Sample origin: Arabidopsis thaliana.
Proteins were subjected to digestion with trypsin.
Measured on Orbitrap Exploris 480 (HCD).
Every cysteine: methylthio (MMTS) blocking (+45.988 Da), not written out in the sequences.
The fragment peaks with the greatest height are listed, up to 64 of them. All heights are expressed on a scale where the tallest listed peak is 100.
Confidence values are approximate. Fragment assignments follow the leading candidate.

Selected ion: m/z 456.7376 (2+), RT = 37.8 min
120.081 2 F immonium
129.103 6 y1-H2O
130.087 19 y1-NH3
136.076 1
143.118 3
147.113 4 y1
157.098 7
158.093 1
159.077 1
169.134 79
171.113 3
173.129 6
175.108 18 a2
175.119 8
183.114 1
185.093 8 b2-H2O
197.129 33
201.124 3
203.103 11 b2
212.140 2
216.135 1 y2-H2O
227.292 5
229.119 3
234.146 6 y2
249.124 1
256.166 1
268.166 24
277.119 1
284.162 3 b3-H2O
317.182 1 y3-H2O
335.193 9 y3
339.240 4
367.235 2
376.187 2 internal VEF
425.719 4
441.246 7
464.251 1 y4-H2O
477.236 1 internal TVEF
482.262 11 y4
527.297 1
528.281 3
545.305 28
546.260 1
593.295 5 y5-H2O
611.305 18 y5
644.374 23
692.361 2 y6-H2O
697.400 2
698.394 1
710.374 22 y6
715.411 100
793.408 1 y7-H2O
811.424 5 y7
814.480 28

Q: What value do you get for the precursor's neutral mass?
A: 911.461 Da, the result of (m/z minus 1.00728) times 2.

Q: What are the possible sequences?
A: TTVEFTSK
Confidence: almost certain, 99%
Close rivals: -

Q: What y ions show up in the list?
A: y1, y2, y3, y4, y5, y6 and y7.